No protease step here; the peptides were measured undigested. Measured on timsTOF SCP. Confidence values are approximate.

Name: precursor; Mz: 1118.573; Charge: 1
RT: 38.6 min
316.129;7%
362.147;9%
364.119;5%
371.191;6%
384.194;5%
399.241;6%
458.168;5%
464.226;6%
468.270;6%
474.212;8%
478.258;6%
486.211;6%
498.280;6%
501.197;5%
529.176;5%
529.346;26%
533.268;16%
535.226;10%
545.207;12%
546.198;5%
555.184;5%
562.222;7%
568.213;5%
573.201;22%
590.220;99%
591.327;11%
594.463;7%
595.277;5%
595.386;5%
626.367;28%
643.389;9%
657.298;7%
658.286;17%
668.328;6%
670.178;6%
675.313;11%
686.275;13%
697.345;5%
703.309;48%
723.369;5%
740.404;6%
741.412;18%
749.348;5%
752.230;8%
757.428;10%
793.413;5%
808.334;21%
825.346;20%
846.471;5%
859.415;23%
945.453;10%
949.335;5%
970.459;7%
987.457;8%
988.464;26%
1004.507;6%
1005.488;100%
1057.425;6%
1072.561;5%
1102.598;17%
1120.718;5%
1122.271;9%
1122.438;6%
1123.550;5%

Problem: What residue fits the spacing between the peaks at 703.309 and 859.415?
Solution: The match is arginine (R): gap 156.106, residue mass 156.101.

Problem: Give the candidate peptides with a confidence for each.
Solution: (-17.03)-QYSNNIRQL, probability 0.99

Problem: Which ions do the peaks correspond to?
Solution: 316.129: internal-SNN, 362.147: b3, 458.168: b4-H2O, 498.280: internal-NNIR, 529.346: y4, 562.222: a5, 573.201: b5-NH3, 590.220: b5, 626.367: y5-NH3, 643.389: y5, 675.313: a6, 686.275: b6-NH3, 703.309: b6, 740.404: y6-NH3, 757.428: y6, 859.415: b7, 970.459: b8-NH3, 987.457: b8